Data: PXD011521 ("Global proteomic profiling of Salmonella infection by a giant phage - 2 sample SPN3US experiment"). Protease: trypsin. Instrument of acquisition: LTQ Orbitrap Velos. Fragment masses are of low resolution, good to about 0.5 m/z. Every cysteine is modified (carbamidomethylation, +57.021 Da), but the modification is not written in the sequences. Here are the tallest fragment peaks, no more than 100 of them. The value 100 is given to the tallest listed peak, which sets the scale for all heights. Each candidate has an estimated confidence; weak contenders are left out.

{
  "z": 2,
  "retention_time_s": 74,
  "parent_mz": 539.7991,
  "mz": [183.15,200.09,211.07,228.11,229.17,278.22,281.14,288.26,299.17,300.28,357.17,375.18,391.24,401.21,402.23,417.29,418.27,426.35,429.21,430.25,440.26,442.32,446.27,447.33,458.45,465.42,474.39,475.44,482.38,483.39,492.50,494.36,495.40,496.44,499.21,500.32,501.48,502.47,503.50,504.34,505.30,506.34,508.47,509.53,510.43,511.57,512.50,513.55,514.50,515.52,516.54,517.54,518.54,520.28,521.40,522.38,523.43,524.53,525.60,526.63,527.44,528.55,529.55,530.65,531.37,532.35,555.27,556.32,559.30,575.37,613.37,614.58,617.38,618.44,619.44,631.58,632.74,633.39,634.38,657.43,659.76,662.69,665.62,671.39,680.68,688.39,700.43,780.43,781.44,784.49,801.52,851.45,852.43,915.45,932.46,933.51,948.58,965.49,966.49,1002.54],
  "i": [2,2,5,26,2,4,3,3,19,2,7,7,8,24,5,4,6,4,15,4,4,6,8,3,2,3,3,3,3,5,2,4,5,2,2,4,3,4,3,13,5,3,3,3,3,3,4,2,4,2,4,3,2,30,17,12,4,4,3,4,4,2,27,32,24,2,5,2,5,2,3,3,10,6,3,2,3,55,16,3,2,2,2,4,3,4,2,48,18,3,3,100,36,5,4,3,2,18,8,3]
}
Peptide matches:
#1 INAFLELMK: very strong
PTMs: none | Elemental formula: C50H83N11O13S | Intensity explained: 59% | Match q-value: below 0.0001 | Measured neutral mass: 1077.584 Da
Peak identities:
200.09,a2
211.07,b2-NH3
228.11,b2
278.22,y2
281.14,b3-H2O
299.17,b3
391.24,y3
429.21,b4-NH3
430.25,b4-NH3 M+1
446.27,b4
447.33,b4 M+1
520.28,y4
530.65,parent-H2O²⁺
559.30,b5
633.39,y5
634.38,y5 M+1
671.39,b6-NH3
688.39,b6
780.43,y6
781.44,y6 M+1
784.49,b7-NH3
801.52,b7
851.45,y7
852.43,y7 M+1
915.45,b8-NH3
932.46,b8
933.51,b8 M+1
965.49,y8
966.49,y8 M+1